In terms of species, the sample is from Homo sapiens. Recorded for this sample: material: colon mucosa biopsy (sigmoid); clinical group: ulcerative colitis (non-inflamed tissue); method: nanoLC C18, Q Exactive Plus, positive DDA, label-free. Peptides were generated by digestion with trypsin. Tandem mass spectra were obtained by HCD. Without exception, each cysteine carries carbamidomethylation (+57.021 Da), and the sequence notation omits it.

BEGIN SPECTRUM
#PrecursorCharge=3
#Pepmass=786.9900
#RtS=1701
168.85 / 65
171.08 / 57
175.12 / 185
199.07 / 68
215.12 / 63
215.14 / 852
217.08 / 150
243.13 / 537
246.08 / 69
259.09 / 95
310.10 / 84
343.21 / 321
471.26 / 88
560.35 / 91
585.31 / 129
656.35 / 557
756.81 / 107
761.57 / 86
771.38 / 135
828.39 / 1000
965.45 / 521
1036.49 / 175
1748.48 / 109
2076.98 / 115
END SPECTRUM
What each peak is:
175.12	y(1) +R
343.21	y(3) +PA
471.26	y(4) +Q
585.31	y(5) +N
656.35	y(6) +A
771.38	y(7) +D
828.39	y(8) +G
965.45	y(9) +H
1036.49	y(10) +A
756.81	y(14)++
243.13	b(2) +IE
215.14	a(2)
199.07	internal-TD-H2O
217.08	internal-TD
259.09	internal-EE
ID: IETDEEESCDNAHGDANQPAR as its M+1 isotope
Match confidence: very likely, 90%
Formula: C91H140N30O42S | Explained intensity: 87% | Cleavages seen: 11 of 20 | Protein match: Remodeling and spacing factor 1 (RSF1, Q96T23) | Residues: 1303-1323 | Taxon: Homo sapiens